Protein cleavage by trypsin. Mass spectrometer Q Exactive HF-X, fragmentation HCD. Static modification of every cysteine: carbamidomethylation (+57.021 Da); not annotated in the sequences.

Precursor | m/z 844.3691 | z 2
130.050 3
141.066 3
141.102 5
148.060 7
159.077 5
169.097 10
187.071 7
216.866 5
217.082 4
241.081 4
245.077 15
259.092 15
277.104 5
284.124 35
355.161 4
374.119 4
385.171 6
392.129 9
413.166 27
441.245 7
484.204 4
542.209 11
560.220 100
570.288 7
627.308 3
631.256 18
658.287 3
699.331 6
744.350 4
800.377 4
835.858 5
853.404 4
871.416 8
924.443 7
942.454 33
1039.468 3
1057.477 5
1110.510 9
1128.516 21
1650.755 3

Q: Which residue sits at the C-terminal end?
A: Residue: glutamate (E).

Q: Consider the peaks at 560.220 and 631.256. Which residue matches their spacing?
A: The match is alanine (A): gap 71.036, residue mass 71.037.

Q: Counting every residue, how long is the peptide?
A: Its length is 15 residues.

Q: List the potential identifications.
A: GEPTK(+114.04)EETAAPADEE (0.99)

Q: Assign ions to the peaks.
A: 130.050: y1-H2O, 141.102: AP-CO internal, 148.060: y1, 159.077: a2, 169.097: AP internal, 187.071: b2, 217.082: DE-CO internal, 245.077: DE internal, 259.092: y2-H2O, 277.104: y2, 284.124: b3, 355.161: APAD internal, 374.119: y3-H2O, 385.171: b4, 392.129: y3, 413.166: PADE internal, 441.245: PTK(+114.04) internal, 542.209: y5-H2O, 560.220: y5, 570.288: EPTK(+114.04) internal, 627.308: b5, 631.256: y6, 699.331: PTK(+114.04)EE internal, 800.377: PTK(+114.04)EET internal, 835.858: precursor-NH3^2, 1039.468: b9-H2O, 1057.477: b9, 1110.510: b10-H2O, 1128.516: b10

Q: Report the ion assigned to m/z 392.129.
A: The identity of the m/z 392.129 peak is y3: the last 3 residues (DEE), charge 1+.

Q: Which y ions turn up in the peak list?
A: y1, y2, y3, y5 and y6.

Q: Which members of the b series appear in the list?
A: b2, b3, b4, b5, b9 and b10.